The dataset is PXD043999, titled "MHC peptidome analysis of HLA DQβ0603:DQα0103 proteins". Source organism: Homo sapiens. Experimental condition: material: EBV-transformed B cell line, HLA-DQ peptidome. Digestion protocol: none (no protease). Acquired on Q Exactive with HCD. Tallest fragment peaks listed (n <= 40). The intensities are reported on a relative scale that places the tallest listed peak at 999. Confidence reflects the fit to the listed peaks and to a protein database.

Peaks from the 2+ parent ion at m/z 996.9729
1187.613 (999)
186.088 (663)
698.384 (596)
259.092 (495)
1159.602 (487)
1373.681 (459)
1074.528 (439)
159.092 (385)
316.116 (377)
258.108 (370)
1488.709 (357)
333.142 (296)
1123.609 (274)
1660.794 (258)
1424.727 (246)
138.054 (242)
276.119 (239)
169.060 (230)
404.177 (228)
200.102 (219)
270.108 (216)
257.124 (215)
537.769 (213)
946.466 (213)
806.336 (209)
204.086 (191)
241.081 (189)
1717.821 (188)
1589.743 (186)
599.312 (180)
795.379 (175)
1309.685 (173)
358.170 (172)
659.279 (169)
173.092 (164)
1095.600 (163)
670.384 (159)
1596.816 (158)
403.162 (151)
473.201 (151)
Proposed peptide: VDDRLVTM(ox)QIWDTAGQE
Probability correct: 99%
Mods: oxidation on M8
Formula: C84H133N23O31S
Calculated monoisotopic mass: 1991.9259 Da
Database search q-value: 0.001
Taxon: Homo sapiens
Residues the ladder does not order: V1-L5, T7-M8, Q16-E17
Labelled peaks: imm. W = 159.092 | internal TA = 173.092 | internal GQ = 186.088 | internal AGQ = 257.124 | y2-18 = 258.108 | y2-17 = 259.092 | y2 = 276.119 | y3-17 = 316.116 | y3 = 333.142 | internal TAGQ = 358.170 | internal WDT = 403.162 | y4 = 404.177 | b9^2 = 537.769 | b5 = 599.312 | a6 = 670.384 | b6 = 698.384 | b13^2 = 795.379 | y7 = 806.336 | b8 = 946.466 | b9 = 1074.528 | b10-64 = 1123.609 | b10 = 1187.613 | b11-64 = 1309.685 | b11 = 1373.681 | b12 = 1488.709 | b13 = 1589.743 | b14 = 1660.794 | b15 = 1717.821